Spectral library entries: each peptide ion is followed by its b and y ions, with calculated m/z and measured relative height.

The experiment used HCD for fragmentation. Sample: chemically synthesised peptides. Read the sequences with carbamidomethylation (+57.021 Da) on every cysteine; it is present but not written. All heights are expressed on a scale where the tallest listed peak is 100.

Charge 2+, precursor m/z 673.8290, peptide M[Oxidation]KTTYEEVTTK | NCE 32
-----
	mass_to_charge = 147.113 intensity = 21 assignment = y1
	mass_to_charge = 248.160 intensity = 31 assignment = y2
	mass_to_charge = 276.138 intensity = 74 assignment = b2
	mass_to_charge = 349.208 intensity = 46 assignment = y3
	mass_to_charge = 377.185 intensity = 20 assignment = b3
	mass_to_charge = 385.673 intensity = 1 assignment = b6^2
	mass_to_charge = 448.277 intensity = 23 assignment = y4
	mass_to_charge = 450.194 intensity = 4 assignment = b7^2
	mass_to_charge = 478.233 intensity = 5 assignment = b4
	mass_to_charge = 499.729 intensity = 1 assignment = b8^2
	mass_to_charge = 550.252 intensity = 2 assignment = b9^2
	mass_to_charge = 577.319 intensity = 18 assignment = y5
	mass_to_charge = 600.311 intensity = 11 assignment = y10^2
	mass_to_charge = 641.296 intensity = 4 assignment = b5
	mass_to_charge = 706.362 intensity = 22 assignment = y6
	mass_to_charge = 770.339 intensity = 5 assignment = b6
	mass_to_charge = 869.425 intensity = 30 assignment = y7
	mass_to_charge = 899.382 intensity = 10 assignment = b7
	mass_to_charge = 970.473 intensity = 60 assignment = y8
	mass_to_charge = 998.450 intensity = 7 assignment = b8
	mass_to_charge = 1071.520 intensity = 100 assignment = y9
	mass_to_charge = 1099.498 intensity = 3 assignment = b9
	mass_to_charge = 1199.615 intensity = 7 assignment = y10
-----

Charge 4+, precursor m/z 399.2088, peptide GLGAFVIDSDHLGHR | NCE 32
-----
	mass_to_charge = 171.113 intensity = 28 assignment = b2
	mass_to_charge = 175.119 intensity = 66 assignment = y1
	mass_to_charge = 228.134 intensity = 22 assignment = b3
	mass_to_charge = 299.171 intensity = 22 assignment = b4
	mass_to_charge = 310.175 intensity = 64 assignment = y5^2
	mass_to_charge = 312.178 intensity = 17 assignment = y2
	mass_to_charge = 367.688 intensity = 10 assignment = y6^2
	mass_to_charge = 369.199 intensity = 100 assignment = y3
	mass_to_charge = 411.204 intensity = 54 assignment = y7^2
	mass_to_charge = 446.240 intensity = 17 assignment = b5
	mass_to_charge = 468.718 intensity = 99 assignment = y8^2
	mass_to_charge = 482.283 intensity = 70 assignment = y4
	mass_to_charge = 525.260 intensity = 57 assignment = y9^2
	mass_to_charge = 574.794 intensity = 16 assignment = y10^2
	mass_to_charge = 619.342 intensity = 42 assignment = y5
	mass_to_charge = 734.369 intensity = 13 assignment = y6
	mass_to_charge = 821.401 intensity = 22 assignment = y7
	mass_to_charge = 936.428 intensity = 34 assignment = y8
	mass_to_charge = 1049.512 intensity = 8 assignment = y9
-----

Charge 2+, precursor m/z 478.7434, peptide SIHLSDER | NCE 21
-----
	mass_to_charge = 175.119 intensity = 3 assignment = y1
	mass_to_charge = 201.123 intensity = 4 assignment = b2
	mass_to_charge = 304.162 intensity = 47 assignment = y2
	mass_to_charge = 338.182 intensity = 23 assignment = b3
	mass_to_charge = 378.685 intensity = 100 assignment = y6^2
	mass_to_charge = 419.188 intensity = 2 assignment = y3
	mass_to_charge = 435.227 intensity = 3 assignment = y7^2
	mass_to_charge = 451.266 intensity = 9 assignment = b4
	mass_to_charge = 506.221 intensity = 18 assignment = y4
	mass_to_charge = 538.298 intensity = 2 assignment = b5
	mass_to_charge = 619.305 intensity = 27 assignment = y5
	mass_to_charge = 653.325 intensity = 29 assignment = b6
	mass_to_charge = 756.363 intensity = 18 assignment = y6
	mass_to_charge = 782.368 intensity = 1 assignment = b7
-----

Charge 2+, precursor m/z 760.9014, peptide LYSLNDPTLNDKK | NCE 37
-----
	mass_to_charge = 147.113 intensity = 9 assignment = y1
	mass_to_charge = 275.208 intensity = 22 assignment = y2
	mass_to_charge = 277.155 intensity = 45 assignment = b2
	mass_to_charge = 364.187 intensity = 29 assignment = b3
	mass_to_charge = 390.235 intensity = 9 assignment = y3
	mass_to_charge = 408.235 intensity = 5 assignment = y7^2
	mass_to_charge = 504.278 intensity = 25 assignment = y4
	mass_to_charge = 617.362 intensity = 13 assignment = y5
	mass_to_charge = 706.341 intensity = 2 assignment = b6
	mass_to_charge = 718.409 intensity = 7 assignment = y6
	mass_to_charge = 815.462 intensity = 100 assignment = y7
	mass_to_charge = 930.489 intensity = 14 assignment = y8
	mass_to_charge = 1044.532 intensity = 20 assignment = y9
	mass_to_charge = 1157.616 intensity = 5 assignment = y10
	mass_to_charge = 1244.648 intensity = 18 assignment = y11
	mass_to_charge = 1407.711 intensity = 2 assignment = y12
-----

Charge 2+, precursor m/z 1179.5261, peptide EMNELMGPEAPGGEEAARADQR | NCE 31
-----
	mass_to_charge = 175.119 intensity = 6 assignment = y1
	mass_to_charge = 303.178 intensity = 100 assignment = y2
	mass_to_charge = 504.176 intensity = 6 assignment = b4
	mass_to_charge = 617.260 intensity = 5 assignment = b5
	mass_to_charge = 628.803 intensity = 4 assignment = y12^2
	mass_to_charge = 664.321 intensity = 16 assignment = y13^2
	mass_to_charge = 777.369 intensity = 10 assignment = y15^2
	mass_to_charge = 787.417 intensity = 3 assignment = y7
	mass_to_charge = 805.880 intensity = 6 assignment = y16^2
	mass_to_charge = 871.400 intensity = 7 assignment = y17^2
	mass_to_charge = 927.942 intensity = 17 assignment = y18^2
	mass_to_charge = 1049.484 intensity = 6 assignment = y20^2
	mass_to_charge = 1115.005 intensity = 23 assignment = y21^2
	mass_to_charge = 1256.598 intensity = 9 assignment = y12
	mass_to_charge = 1327.635 intensity = 6 assignment = y13
-----

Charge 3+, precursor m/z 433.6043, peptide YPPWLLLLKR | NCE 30
-----
	mass_to_charge = 175.119 intensity = 20 assignment = y1
	mass_to_charge = 208.653 intensity = 2 assignment = y3^2
	mass_to_charge = 261.123 intensity = 15 assignment = b2
	mass_to_charge = 265.195 intensity = 4 assignment = y4^2
	mass_to_charge = 303.214 intensity = 14 assignment = y2
	mass_to_charge = 321.737 intensity = 3 assignment = y5^2
	mass_to_charge = 358.176 intensity = 1 assignment = b3
	mass_to_charge = 378.279 intensity = 4 assignment = y6^2
	mass_to_charge = 416.298 intensity = 32 assignment = y3
	mass_to_charge = 471.318 intensity = 16 assignment = y7^2
	mass_to_charge = 519.845 intensity = 100 assignment = y8^2
	mass_to_charge = 529.382 intensity = 39 assignment = y4
	mass_to_charge = 544.255 intensity = 2 assignment = b4
	mass_to_charge = 568.371 intensity = 40 assignment = y9^2
	mass_to_charge = 642.466 intensity = 48 assignment = y5
	mass_to_charge = 657.340 intensity = 5 assignment = b5
	mass_to_charge = 755.550 intensity = 76 assignment = y6
	mass_to_charge = 770.424 intensity = 2 assignment = b6
	mass_to_charge = 883.508 intensity = 1 assignment = b7
	mass_to_charge = 941.629 intensity = 31 assignment = y7
	mass_to_charge = 1038.682 intensity = 6 assignment = y8
-----